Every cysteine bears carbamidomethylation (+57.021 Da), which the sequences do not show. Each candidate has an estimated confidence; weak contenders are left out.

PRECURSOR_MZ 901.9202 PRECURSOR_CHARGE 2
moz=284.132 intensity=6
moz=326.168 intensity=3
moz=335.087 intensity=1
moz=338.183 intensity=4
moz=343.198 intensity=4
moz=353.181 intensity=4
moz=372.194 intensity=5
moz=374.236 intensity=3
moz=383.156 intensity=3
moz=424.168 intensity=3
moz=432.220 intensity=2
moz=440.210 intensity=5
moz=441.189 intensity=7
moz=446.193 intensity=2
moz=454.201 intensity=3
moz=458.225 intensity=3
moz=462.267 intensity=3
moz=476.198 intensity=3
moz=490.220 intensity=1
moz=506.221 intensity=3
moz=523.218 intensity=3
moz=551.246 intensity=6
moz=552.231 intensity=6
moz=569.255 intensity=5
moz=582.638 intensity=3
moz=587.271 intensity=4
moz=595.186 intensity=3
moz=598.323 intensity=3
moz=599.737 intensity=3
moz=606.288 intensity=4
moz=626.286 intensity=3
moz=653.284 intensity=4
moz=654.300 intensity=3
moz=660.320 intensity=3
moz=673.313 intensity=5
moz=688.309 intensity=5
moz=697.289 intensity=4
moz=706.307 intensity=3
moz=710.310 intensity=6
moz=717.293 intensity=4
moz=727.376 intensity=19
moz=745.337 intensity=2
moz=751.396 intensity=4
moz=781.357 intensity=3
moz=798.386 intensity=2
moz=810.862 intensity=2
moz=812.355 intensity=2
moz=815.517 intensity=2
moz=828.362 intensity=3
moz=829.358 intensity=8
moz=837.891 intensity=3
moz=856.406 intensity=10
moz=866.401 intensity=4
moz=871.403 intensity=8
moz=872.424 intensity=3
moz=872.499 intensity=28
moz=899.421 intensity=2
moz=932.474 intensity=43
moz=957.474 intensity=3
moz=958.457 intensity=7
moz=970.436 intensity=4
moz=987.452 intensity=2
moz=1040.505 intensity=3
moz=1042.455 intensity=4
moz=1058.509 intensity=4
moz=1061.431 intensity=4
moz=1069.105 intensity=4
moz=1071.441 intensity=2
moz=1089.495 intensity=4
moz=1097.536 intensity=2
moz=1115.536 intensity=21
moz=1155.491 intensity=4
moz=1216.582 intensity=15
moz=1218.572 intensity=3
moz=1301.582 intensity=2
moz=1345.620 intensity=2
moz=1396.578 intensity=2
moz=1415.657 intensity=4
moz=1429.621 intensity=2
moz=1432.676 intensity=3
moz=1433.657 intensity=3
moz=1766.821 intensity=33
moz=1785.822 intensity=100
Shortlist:
1) QLESETGTTEEHSLNK, almost certain, 99%
Precursor mass error: -4.0 ppm; Share of listed intensity explained: 29%; Bond coverage: 12 of 15; Protein: F-BAR and double SH3 domains protein 2 (FCHSD2, O94868); Organism: Homo sapiens
Matched peaks: y10 = 1115.536, y6 = 727.376, y11 = 1216.582, y7 = 856.406, b8-17 = 829.358, b5-18 = 569.255, b6 = 688.309, b4-18 = 440.210, y12^2+ = 673.313, int HSL = 338.183, b5 = 587.271, b3-18 = 353.181, y9 = 1058.509, a3 = 343.198, y3 = 374.236, b4 = 458.225, a6 = 660.320, y13 = 1432.676, b13-18^2+ = 706.307, y5 = 598.323, y8 = 957.474, y9-18 = 1040.505, y15^2+ = 837.891, y14^2+ = 781.357, b8-18 = 828.362, b7 = 745.337, b13 = 1429.621, y10-18 = 1097.536, y12 = 1345.620

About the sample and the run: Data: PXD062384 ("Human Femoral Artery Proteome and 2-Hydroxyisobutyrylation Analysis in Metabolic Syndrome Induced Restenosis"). The sample comes from Homo sapiens. The sample was digested using trypsin. MS/MS acquired on timsTOF Pro. Fragment m/z values are singly charged equivalents where a charge could be assigned, and as recorded otherwise.